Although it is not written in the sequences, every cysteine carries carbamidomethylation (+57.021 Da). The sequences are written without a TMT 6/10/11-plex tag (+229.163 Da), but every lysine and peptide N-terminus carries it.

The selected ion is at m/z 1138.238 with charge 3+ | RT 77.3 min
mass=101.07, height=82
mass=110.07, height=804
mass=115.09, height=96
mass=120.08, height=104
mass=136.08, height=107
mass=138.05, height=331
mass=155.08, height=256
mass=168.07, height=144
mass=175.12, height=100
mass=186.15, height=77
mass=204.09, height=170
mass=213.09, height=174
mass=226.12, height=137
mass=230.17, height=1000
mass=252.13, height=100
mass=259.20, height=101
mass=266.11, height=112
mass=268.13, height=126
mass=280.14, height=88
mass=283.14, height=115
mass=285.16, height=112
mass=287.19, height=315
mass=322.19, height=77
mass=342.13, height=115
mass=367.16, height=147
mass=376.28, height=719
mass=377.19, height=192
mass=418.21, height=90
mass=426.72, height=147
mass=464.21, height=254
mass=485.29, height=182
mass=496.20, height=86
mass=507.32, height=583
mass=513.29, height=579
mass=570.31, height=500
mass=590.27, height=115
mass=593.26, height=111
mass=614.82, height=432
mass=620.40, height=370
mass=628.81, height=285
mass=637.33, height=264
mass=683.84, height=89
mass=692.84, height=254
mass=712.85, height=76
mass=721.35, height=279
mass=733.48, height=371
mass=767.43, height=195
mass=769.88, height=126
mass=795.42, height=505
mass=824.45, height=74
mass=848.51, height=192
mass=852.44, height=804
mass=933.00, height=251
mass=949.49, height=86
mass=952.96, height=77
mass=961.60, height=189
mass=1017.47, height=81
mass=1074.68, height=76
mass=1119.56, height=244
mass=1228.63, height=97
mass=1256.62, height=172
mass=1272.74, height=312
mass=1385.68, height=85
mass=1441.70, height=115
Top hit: unassigned

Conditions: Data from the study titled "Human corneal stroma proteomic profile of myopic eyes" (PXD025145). Organism(s): Homo sapiens. Conditions of this sample: run type: fraction series; material: corneal stroma tissue (surgical lenticule); clinical group: myopia; tmt channels: low myopia (3 pools) and high myopia (3 pools); fraction: fraction 5. Proteins were cut into peptides with trypsin. Acquired on Q Exactive with HCD.